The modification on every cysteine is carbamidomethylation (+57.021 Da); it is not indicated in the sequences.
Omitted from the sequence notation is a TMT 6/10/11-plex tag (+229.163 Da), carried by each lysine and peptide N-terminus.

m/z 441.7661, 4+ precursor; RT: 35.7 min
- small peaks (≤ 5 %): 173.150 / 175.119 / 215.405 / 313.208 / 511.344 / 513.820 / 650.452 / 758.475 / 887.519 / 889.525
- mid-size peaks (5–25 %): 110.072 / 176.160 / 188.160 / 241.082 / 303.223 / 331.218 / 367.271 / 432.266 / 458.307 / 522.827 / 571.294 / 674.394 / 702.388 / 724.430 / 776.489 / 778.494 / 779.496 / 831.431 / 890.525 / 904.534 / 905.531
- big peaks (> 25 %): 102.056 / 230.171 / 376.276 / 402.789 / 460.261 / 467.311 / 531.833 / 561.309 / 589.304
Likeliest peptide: TEELEEAKK
P(correct): 0.99
Other candidates: -
PTMs: only the fixed ones; Molecular formula: C69[13C]12H137N14[15N]3O25; Calculated mass: 1763.0285 Da; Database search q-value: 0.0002; Measured neutral mass: 1763.035 Da; Order taken from the database: none
What each peak is:
E immonium 102.056
whole tag 230.171
a1 303.223
b1 331.218
y2(2+) 367.271
y1 376.276
y3(2+) 402.789
a2 432.266
y4-18(2+) 458.307
b2 460.261
y4(2+) 467.311
y5-18(2+) 522.827
y5(2+) 531.833
a3 561.309
b3-18 571.294
b3 589.304
a4 674.394
b4 702.388
b5 831.431

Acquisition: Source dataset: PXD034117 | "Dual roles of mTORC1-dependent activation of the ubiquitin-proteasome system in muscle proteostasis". The sample was sourced from Mus musculus. enzyme=trypsin. Run on Q Exactive HF.